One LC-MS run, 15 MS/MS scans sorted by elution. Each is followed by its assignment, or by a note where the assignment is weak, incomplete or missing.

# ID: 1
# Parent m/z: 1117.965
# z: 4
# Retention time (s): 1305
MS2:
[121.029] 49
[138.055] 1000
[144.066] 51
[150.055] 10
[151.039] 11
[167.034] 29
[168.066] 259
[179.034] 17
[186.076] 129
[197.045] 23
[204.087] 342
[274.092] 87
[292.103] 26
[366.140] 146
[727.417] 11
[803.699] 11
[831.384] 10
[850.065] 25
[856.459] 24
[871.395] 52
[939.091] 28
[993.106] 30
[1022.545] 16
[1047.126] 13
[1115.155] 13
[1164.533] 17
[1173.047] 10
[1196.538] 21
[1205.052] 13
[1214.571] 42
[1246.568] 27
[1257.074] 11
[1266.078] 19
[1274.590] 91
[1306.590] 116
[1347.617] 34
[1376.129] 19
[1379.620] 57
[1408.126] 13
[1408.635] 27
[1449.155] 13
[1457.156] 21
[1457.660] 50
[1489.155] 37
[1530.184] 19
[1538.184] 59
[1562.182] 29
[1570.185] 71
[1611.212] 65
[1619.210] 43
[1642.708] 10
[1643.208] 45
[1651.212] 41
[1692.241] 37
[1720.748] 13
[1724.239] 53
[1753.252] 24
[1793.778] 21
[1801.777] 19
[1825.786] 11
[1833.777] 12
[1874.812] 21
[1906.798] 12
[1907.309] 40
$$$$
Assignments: no ion series assigned
Proposed peptides: unknown

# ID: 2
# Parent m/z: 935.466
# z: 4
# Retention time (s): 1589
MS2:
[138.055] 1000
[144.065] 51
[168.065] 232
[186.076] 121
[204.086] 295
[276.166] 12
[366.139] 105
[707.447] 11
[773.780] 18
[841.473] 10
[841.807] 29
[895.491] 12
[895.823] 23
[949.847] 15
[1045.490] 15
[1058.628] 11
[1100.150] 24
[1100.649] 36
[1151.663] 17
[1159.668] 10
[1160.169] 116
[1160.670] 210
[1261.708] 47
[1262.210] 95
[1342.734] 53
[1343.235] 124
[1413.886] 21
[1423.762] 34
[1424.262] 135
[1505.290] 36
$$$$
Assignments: ox HexNAc fragment (138.055), ox HexNAc fragment (144.065), ox HexNAc-2H2O (168.065), ox HexNAc-H2O (186.076), ox HexNAc (204.086), y2 (276.166), ox HexHexNAc (366.139), b4^2 (707.447), Y1^3 (773.780), Y2^3 (841.473), Y2^3+i (841.807), Y3^3 (895.491), Y3^3+i (895.823), Y0^2 (1058.628), Y1^2 (1160.169), Y1^2+i (1160.670), Y2^2 (1261.708), Y2^2+i (1262.210), Y3^2 (1342.734), Y3^2+i (1343.235), b4 (1413.886), Y4^2 (1423.762)
Proposed peptides:
1. (tmtpro)-K(tmtpro)K(tmtpro)EDALN(HexNAc4Hex5)ETR, strong

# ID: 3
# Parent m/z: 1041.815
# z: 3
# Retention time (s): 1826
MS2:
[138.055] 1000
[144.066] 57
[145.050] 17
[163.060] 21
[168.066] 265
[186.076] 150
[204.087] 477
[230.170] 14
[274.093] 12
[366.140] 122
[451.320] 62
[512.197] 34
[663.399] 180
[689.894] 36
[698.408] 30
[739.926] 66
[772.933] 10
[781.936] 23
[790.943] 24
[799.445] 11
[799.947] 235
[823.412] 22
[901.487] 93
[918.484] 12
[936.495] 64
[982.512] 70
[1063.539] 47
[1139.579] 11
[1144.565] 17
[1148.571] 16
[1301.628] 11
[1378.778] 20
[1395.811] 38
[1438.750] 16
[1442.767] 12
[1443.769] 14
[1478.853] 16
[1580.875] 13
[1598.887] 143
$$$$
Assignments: ox HexNAc fragment (138.055), ox HexNAc fragment (144.066), ox HexNAc-2H2O (168.066), ox HexNAc-H2O (186.076), ox HexNAc (204.087), ox HexHexNAc (366.140), y1 (451.320), ox HexHexNAcFuc (512.197), y3 (663.399), Y0^2 (698.408), Y1^2 (799.947), Y2^2 (901.487), Y3^2 (982.512), Y4^2 (1063.539), Y5^2 (1144.565), Y0 (1395.811), Y1 (1598.887)
Proposed peptides:
1. (tmtpro)-N(HexNAc3Hex6Fuc1)NSIPDK(tmtpro), strong

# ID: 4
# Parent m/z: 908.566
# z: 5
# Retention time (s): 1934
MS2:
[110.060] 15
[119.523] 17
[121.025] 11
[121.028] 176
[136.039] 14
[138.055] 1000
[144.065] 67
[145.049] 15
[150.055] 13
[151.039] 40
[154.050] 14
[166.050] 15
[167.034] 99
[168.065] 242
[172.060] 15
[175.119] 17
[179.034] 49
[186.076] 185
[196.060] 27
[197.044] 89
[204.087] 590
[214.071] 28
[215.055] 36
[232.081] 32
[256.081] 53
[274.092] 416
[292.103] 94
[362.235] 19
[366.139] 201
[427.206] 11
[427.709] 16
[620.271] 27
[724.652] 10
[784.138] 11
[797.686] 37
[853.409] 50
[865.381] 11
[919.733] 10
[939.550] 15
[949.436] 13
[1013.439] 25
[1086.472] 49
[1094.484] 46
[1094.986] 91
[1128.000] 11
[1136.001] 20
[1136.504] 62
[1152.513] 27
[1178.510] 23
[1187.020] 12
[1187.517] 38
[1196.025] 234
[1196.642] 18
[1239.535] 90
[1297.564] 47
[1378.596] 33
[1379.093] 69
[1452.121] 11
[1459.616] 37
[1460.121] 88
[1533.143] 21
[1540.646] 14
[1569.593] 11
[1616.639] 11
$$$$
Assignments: ox HexNAc fragment (138.055), ox HexNAc fragment (144.065), ox HexNAc-2H2O (168.065), y1 (175.119), ox HexNAc-H2O (186.076), ox HexNAc (204.087), b1 (362.235), ox HexHexNAc (366.139), y7^2 (427.206), y10^2 (620.271), Y1^3 (797.686), y7 (853.409), Y2^3 (865.381), b6 (949.436), y8 (1013.439), Y0^2 (1094.484), Y0^2+i (1094.986), Y1^2 (1196.025), y10 (1239.535), Y2^2 (1297.564), Y3^2 (1378.596), Y3^2+i (1379.093), Y4^2 (1459.616), Y4^2+i (1460.121), Y5^2 (1540.646)
Proposed peptides:
1. (tmtpro)-GPNC(cam)SEPEC(cam)PGNC(cam)HLR plus an N-glycan near 2351 Da; its composition is open, strong

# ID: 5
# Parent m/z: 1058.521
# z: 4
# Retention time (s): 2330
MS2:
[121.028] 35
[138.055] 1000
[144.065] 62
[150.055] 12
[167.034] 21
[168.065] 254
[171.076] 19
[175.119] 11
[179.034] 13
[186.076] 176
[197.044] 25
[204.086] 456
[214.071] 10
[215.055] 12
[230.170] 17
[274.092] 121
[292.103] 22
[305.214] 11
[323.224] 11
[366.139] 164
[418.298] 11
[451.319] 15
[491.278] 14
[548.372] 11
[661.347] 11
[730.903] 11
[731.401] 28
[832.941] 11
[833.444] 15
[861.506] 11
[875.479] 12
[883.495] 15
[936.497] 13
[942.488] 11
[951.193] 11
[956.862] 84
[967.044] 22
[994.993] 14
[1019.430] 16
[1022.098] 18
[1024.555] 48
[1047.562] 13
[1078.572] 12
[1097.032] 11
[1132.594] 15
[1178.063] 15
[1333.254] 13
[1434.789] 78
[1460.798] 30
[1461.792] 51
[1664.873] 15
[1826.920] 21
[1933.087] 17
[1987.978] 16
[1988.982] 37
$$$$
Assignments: ox HexNAc fragment (138.055), ox HexNAc fragment (144.065), ox HexNAc-2H2O (168.065), ox HexNAc-H2O (186.076), ox HexNAc (204.086), cleaved tag (305.214), ox HexHexNAc (366.139), y1 (451.319), y5 (875.479), Y1^3 (956.862), y12^2 (967.044), Y2^3 (1024.555), y7 (1047.562), Y3^3 (1078.572), Y4^3 (1132.594), Y0^2 (1333.254), Y1^2 (1434.789), y12 (1933.087)
Proposed peptides:
1. (tmtpro)-NNSIPDK(tmtpro)QITASSSYK(tmtpro) carrying about 1566 Da of N-glycan of unsettled composition, strong

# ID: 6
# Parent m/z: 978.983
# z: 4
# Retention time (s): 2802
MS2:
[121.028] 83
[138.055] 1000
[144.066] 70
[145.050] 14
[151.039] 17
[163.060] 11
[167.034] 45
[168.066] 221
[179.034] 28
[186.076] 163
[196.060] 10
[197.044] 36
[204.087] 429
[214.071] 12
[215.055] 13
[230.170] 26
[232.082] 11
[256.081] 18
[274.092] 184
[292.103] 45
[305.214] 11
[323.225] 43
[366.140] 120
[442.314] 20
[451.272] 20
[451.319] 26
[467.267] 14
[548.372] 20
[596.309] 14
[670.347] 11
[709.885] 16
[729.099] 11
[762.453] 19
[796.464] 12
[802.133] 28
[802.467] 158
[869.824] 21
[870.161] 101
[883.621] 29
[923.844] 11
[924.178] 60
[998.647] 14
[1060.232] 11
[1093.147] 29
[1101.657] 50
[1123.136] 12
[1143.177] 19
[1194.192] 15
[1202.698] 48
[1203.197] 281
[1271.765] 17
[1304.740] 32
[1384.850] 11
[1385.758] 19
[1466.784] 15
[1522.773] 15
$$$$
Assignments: ox HexNAc fragment (138.055), ox HexNAc fragment (144.066), ox HexNAc-2H2O (168.066), ox HexNAc-H2O (186.076), ox HexNAc (204.087), ox NeuAc-H2O (274.092), ox NeuAc (292.103), cleaved tag (305.214), ox HexHexNAc (366.140), y2^2 (442.314), y1 (451.319), Y1^3 (802.467), Y2^3 (870.161), y2 (883.621), Y3^3 (924.178), y3 (998.647), Y0^2 (1101.657), Y1^2 (1203.197), y5 (1271.765), Y2^2 (1304.740), y6 (1384.850), Y3^2 (1385.758), Y4^2 (1466.784)
Proposed peptides:
1. (tmtpro)-N(HexNAc3Hex5NeuAc1)VTAQIC(cam)IDK(tmtpro)K(tmtpro), strong

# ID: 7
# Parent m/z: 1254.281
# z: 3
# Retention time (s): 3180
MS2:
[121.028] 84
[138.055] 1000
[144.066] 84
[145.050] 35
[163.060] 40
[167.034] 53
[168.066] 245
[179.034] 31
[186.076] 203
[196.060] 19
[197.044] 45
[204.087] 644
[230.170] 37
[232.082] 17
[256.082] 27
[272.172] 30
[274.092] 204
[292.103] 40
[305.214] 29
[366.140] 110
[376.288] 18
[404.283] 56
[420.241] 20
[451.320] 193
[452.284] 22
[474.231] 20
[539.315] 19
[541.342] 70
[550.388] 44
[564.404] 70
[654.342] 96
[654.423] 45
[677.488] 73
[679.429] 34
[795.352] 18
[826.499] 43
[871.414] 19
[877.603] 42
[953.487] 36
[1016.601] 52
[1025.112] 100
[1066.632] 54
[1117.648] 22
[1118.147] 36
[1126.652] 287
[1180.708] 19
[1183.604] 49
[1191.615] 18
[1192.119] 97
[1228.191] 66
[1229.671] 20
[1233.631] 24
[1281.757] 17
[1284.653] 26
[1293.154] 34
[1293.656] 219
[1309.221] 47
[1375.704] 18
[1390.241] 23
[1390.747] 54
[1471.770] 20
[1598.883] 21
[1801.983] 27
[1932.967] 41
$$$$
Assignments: ox HexNAc fragment (138.055), ox HexNAc fragment (144.066), ox HexNAc-2H2O (168.066), ox HexNAc-H2O (186.076), ox HexNAc (204.087), ox NeuAc-H2O (274.092), ox NeuAc (292.103), cleaved tag (305.214), ox HexHexNAc (366.140), a1 (376.288), b1 (404.283), y1 (451.320), b2 (541.342), y2 (564.404), b3 (654.423), y3 (677.488), y5 (877.603), Y0^2 (1025.112), Y1^2 (1126.652), y8 (1180.708), Y2^2 (1228.191), y9 (1281.757), Y3^2 (1309.221), Y4^2 (1390.241), Y4^2+i (1390.747)
Proposed peptides:
1. (tmtpro)-VHIN(HexNAc3Hex5NeuAc1)TTSDSILLK(tmtpro) picked at isotope +1, strong

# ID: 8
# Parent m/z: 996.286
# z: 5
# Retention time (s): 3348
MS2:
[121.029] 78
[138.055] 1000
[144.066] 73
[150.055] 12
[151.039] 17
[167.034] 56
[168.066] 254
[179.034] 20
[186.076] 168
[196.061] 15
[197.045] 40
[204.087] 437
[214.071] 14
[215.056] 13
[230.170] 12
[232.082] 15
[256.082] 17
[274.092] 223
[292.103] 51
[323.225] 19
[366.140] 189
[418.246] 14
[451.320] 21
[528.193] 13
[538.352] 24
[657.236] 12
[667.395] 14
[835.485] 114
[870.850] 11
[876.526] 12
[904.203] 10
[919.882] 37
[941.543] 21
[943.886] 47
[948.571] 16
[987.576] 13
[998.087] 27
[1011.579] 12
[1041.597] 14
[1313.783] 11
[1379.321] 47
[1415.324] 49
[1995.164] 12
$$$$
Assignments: ox HexNAc fragment (138.055), ox HexNAc fragment (144.066), ox HexNAc-2H2O (168.066), ox HexNAc-H2O (186.076), ox HexNAc (204.087), ox HexHexNAc (366.140), y5^2 (418.246), y1 (451.320), ox Hex2HexNAc (528.193), y2 (538.352), y3 (667.395), y5 (835.485), Y1^3 (943.886), y6 (948.571), Y2^3 (1011.579), Y0^2 (1313.783), Y1^2 (1415.324)
Proposed peptides:
1. (tmtpro)-TQLAK(tmtpro)NETLALPAESK(tmtpro) carrying about 2351 Da of N-glycan of unsettled composition, strong

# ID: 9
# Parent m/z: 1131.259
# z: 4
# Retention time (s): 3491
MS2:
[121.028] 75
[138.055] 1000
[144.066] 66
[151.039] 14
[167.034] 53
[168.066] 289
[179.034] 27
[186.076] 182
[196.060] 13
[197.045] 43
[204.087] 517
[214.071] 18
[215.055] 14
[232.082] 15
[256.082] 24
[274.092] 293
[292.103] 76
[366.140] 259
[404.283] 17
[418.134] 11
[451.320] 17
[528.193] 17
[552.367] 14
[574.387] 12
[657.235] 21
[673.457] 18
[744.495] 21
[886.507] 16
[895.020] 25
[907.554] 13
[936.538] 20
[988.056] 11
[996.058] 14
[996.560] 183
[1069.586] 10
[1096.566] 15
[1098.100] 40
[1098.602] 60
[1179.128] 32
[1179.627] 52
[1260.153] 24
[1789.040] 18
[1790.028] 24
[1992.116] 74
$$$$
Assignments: ox HexNAc fragment (138.055), ox HexNAc fragment (144.066), ox HexNAc-2H2O (168.066), ox HexNAc-H2O (186.076), ox HexNAc (204.087), ox NeuAc-H2O (274.092), ox NeuAc (292.103), ox HexHexNAc (366.140), b1 (404.283), y1 (451.320), ox Hex2HexNAc (528.193), y2 (552.367), b3 (574.387), ox HexHexNAcNeuAc (657.235), b4 (673.457), b5 (744.495), Y0^2 (895.020), b6 (907.554), Y1^2 (996.560), Y1+Fuc^2 (1069.586), Y2^2 (1098.100), Y2^2+i (1098.602), Y3^2 (1179.128), Y3^2+i (1179.627), Y4^2 (1260.153), Y0 (1789.040), Y0+i (1790.028), Y1 (1992.116)
Proposed peptides:
1. (tmtpro)-VGLVAYSNETK(tmtpro) plus an N-glycan near 2733 Da; its composition is open, strong

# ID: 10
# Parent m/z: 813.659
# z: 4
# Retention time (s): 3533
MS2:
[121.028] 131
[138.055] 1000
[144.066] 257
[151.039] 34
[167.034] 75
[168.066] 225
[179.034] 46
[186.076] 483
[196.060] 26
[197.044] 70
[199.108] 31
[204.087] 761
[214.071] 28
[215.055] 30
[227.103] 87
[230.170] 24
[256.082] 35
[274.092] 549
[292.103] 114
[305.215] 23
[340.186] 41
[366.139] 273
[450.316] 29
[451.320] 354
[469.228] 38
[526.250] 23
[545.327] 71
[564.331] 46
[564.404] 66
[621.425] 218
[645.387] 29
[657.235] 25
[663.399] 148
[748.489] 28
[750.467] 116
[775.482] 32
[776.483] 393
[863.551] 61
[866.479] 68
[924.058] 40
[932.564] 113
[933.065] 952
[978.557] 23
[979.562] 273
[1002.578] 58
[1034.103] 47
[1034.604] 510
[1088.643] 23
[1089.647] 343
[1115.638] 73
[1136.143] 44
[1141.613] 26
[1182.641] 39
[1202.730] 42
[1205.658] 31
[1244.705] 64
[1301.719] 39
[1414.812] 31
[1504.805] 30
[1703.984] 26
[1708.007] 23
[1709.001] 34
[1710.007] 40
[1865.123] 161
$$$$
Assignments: ox HexNAc fragment (138.055), ox HexNAc fragment (144.066), ox HexNAc-2H2O (168.066), ox HexNAc-H2O (186.076), int(PE-CO) (199.108), ox HexNAc (204.087), int(PE) (227.103), ox NeuAc-H2O (274.092), ox NeuAc (292.103), cleaved tag (305.215), int(IPE) (340.186), ox HexHexNAc (366.139), y1 (451.320), int(PEIE) (469.228), int(PEIEG) (526.250), y7^2 (545.327), b3 (564.331), y2 (564.404), y3 (621.425), b4-H2O (645.387), ox HexHexNAcNeuAc (657.235), b4 (663.399), a5 (748.489), y4 (750.467), b5 (776.483), y5 (863.551), Y0^2 (933.065), b7 (1002.578), Y1^2 (1034.604), y7 (1089.647), y8 (1202.730), b9 (1244.705), b10 (1301.719), b11 (1414.812), Y0 (1865.123)
Proposed peptides:
1. (tmtpro)-SATVIPEIEGIK(tmtpro) + O-linked sugar of composition HexNAc3Hex3NeuAc1 (+1386.492 Da) (site open), strong

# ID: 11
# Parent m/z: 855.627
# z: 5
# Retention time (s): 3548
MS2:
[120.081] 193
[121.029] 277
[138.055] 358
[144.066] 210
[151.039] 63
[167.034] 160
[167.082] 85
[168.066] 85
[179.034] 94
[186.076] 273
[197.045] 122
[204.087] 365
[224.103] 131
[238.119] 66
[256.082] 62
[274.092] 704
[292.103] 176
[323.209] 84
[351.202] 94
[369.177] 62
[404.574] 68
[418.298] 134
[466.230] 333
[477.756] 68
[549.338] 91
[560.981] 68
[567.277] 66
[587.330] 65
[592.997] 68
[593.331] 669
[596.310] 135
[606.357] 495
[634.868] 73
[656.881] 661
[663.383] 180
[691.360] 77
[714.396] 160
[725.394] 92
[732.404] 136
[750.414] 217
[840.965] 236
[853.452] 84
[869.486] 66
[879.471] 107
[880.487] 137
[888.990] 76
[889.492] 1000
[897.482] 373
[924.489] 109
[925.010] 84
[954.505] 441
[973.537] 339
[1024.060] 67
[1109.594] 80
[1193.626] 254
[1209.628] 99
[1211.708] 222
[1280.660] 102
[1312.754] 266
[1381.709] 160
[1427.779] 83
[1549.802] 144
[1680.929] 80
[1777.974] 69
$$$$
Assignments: imm. F (120.081), ox HexNAc fragment (138.055), ox HexNAc fragment (144.066), ox HexNAc-2H2O (168.066), ox HexNAc-H2O (186.076), ox HexNAc (204.087), ox NeuAc-H2O (274.092), ox NeuAc (292.103), int(PPGV) (351.202), int(PGVD) (369.177), y8^3 (404.574), b1 (418.298), int(PPGVD) (466.230), b2 (549.338), y13^3 (560.981), int(PPGVDT) (567.277), y14^3 (593.331), y8^2 (606.357), y9^2 (656.881), b3 (663.383), y10^2 (714.396), b4-H2O (732.404), b4 (750.414), y13^2 (840.965), a5 (869.486), b5-H2O (879.471), y14-H2O^2 (880.487), y14^2 (889.492), b5 (897.482), y15^2 (925.010), b6 (954.505), y16^2 (973.537), y17^2 (1024.060), Y0^3 (1109.594), b9 (1209.628), y8 (1211.708), b10 (1280.660), y9 (1312.754), b11 (1381.709), y10 (1427.779), b13 (1549.802), y13 (1680.929), y14 (1777.974)
Proposed peptides:
1. (tmtpro)-IMNSFGPSAATPAPPGVDTPPPSRPEK(tmtpro) plus O-linked sugar of composition HexNAc1Hex1NeuAc2 (+947.323 Da), site not determined, strong

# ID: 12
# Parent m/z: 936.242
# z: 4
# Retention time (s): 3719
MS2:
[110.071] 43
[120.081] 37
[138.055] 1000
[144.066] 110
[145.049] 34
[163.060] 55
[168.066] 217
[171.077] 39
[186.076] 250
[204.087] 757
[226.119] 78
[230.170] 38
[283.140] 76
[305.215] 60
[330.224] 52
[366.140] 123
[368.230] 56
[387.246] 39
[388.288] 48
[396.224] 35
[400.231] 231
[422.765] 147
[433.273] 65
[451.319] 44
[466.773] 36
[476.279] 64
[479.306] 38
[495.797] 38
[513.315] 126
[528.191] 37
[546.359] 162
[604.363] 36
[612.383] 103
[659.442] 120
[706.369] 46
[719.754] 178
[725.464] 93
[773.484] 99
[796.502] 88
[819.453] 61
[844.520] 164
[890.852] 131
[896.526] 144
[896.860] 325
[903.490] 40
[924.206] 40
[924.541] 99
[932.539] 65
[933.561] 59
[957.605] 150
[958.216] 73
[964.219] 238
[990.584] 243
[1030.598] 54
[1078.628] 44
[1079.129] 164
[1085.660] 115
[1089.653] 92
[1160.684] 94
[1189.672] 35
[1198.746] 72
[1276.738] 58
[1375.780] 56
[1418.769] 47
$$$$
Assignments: imm. H (110.071), ox HexNAc fragment (138.055), ox HexNAc fragment (144.066), ox HexNAc-2H2O (168.066), ox HexNAc-H2O (186.076), ox HexNAc (204.087), int(PAG) (226.119), cleaved tag (305.215), ox HexHexNAc (366.140), y4 (400.231), b1 (433.273), y10^2 (495.797), y5 (513.315), ox Hex2HexNAc (528.191), b2 (546.359), y6 (612.383), b3 (659.442), y7 (725.464), b4 (773.484), y8 (796.502), b5 (844.520), Y0^3 (896.526), Y0^3+i (896.860), y9 (933.561), b6 (957.605), Y1^3 (964.219), y10 (990.584), b18-H2O^2 (1079.129), b7 (1085.660), y11 (1089.653), y12 (1160.684), b8 (1198.746), y14 (1375.780)
Proposed peptides:
1. (tmtpro)-QLINALQIN(HexNAc2Hex4)NTAVGHALVLPAGR, strong

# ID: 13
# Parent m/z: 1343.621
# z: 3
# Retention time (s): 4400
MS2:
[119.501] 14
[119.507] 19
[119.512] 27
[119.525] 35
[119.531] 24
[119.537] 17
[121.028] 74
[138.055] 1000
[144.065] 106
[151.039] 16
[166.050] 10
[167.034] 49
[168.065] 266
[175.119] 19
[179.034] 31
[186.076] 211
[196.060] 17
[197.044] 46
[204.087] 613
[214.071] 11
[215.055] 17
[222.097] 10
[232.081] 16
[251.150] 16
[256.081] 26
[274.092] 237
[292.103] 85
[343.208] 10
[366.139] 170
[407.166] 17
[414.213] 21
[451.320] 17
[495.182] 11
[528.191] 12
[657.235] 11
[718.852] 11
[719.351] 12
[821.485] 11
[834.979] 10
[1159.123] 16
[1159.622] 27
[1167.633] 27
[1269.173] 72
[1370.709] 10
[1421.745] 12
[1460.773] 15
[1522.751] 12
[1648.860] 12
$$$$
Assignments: ox HexNAc fragment (138.055), ox HexNAc fragment (144.065), ox HexNAc-2H2O (168.065), y1 (175.119), ox HexNAc-H2O (186.076), ox HexNAc (204.087), ox NeuAc-H2O (274.092), ox NeuAc (292.103), y3 (343.208), ox HexHexNAc (366.139), y8-NH3^2 (414.213), ox Hex2HexNAc (528.191), ox HexHexNAcNeuAc (657.235), Y0^2 (1167.633), Y1^2 (1269.173), Y2^2 (1370.709), y14 (1460.773), y16 (1648.860)
Proposed peptides:
1. (tmtpro)-GPNLTSPASITFTTGLEAPR with an N-glycan of about 1695 Da, composition not settled, strong

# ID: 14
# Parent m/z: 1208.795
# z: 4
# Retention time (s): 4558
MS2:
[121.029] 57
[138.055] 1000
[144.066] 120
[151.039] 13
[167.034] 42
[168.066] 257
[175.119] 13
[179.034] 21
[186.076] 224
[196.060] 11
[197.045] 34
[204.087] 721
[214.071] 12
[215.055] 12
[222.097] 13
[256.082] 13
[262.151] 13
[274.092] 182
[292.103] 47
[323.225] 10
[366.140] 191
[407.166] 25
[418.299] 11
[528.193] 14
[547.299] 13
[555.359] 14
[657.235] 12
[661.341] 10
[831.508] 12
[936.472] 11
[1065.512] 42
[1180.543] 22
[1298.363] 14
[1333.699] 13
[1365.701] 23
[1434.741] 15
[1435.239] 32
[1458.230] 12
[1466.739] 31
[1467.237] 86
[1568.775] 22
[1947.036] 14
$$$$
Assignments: no ion series assigned
Proposed peptides: no peptide assigned

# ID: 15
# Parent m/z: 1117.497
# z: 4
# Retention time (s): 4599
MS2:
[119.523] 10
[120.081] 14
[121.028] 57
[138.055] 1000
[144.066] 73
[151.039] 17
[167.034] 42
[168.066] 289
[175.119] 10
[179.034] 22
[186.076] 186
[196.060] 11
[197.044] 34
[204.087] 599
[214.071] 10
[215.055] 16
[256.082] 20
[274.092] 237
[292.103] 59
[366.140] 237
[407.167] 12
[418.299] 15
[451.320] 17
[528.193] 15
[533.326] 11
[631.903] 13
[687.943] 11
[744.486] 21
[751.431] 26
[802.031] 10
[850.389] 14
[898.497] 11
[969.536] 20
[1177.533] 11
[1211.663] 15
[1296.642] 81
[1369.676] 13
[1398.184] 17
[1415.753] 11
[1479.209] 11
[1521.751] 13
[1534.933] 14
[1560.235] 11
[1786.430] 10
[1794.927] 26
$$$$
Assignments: imm. F (120.081), ox HexNAc fragment (138.055), ox HexNAc fragment (144.066), ox HexNAc-2H2O (168.066), y1 (175.119), ox HexNAc-H2O (186.076), ox HexNAc (204.087), ox HexHexNAc (366.140), b1 (418.299), ox Hex2HexNAc (528.193), b2 (533.326), b4 (751.431), b5 (898.497), b6 (969.536), b8 (1211.663), Y1^2 (1296.642), Y1+Fuc^2 (1369.676), Y2^2 (1398.184), b10 (1415.753), Y3^2 (1479.209), Y4^2 (1560.235)
Proposed peptides:
1. (tmtpro)-LDAFFALEGFPTEPNSSSR with an N-glycan of about 2077 Da, composition not settled, taking the precursor as the M+1 isotope peak, strong

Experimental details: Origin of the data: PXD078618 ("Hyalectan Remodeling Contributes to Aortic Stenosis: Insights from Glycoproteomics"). In terms of species, the sample is from Homo sapiens. Proteolytic enzyme: trypsin. MS2 spectra: HCD, acquired on Orbitrap Ascend.